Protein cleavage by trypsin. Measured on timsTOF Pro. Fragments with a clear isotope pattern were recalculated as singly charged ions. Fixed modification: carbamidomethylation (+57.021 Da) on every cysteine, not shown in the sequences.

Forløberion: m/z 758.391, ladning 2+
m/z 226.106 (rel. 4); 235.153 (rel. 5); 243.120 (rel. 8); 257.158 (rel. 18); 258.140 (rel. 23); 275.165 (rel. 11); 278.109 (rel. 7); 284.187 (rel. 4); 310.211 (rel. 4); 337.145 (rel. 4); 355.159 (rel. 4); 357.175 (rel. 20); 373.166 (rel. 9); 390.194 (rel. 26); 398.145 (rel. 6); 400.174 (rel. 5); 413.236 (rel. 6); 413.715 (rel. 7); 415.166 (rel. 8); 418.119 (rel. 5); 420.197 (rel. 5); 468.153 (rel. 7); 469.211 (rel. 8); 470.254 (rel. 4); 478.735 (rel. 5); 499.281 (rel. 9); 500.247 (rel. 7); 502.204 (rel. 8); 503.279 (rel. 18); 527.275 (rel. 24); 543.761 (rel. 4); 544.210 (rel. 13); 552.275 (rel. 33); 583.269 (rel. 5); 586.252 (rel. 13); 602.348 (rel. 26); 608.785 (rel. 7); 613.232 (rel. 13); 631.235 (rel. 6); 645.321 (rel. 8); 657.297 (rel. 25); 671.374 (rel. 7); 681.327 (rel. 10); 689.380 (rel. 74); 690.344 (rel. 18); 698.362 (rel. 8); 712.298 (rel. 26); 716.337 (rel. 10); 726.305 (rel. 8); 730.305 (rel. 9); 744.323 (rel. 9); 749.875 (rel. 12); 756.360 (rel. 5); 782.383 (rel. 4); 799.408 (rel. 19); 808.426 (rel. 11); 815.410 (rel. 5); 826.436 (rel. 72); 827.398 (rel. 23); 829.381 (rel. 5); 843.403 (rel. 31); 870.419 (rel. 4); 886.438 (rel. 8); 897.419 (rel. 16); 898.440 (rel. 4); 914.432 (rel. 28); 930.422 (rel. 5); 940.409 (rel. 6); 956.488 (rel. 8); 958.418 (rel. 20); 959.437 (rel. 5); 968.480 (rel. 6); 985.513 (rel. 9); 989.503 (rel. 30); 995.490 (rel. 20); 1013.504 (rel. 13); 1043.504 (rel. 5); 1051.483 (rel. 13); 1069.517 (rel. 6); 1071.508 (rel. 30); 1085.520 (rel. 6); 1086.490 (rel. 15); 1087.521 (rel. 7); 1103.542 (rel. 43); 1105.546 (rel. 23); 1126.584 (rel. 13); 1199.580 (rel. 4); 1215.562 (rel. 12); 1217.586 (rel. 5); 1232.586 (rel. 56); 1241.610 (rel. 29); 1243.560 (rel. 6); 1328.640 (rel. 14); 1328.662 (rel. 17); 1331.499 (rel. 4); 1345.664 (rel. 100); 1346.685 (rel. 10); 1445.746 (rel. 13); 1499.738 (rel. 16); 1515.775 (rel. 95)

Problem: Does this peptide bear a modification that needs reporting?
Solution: The answer is no.

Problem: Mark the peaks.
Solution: 390.194 -> y3, 503.279 -> y4, 602.348 -> y5, 689.380 -> y6, 826.436 -> y7, 989.503 -> y8, 1103.542 -> y9, 552.275 -> y9^2+, 1232.586 -> y10, 1345.664 -> y11, 413.236 -> b4, 527.275 -> b5, 690.344 -> b6, 827.398 -> b7, 914.432 -> b8, 1013.504 -> b9, 1126.584 -> b10, 1241.610 -> b11, 257.158 -> y2-H2O, 258.140 -> y2-NH3, 373.166 -> y3-NH3, 671.374 -> y6-H2O, 808.426 -> y7-H2O, 543.761 -> y9-NH3^2+, 1215.562 -> y10-NH3, 1328.640 -> y11-NH3, 995.490 -> b9-H2O, 499.281 -> a5, 799.408 -> a7, 886.438 -> a8, 749.875 -> precursor-NH3^2+, 1515.775 -> precursor, 357.175 -> int. LEN, 502.204 -> int. NYHS, 544.210 -> int. ENYH

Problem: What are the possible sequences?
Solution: {"AVLENYHSVLDQK": 0.99}

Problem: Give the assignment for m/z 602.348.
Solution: Peak m/z 602.348 -> y5: the last 5 residues (VLDQK), charge 1+.

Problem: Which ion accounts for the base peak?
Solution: m/z 1345.664 is assigned as y11, that is, the last 11 residues (LENYHSVLDQK), charge 1+.

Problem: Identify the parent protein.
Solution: Beta-glucuronidase (Gusb, P12265), residues 560 to 572.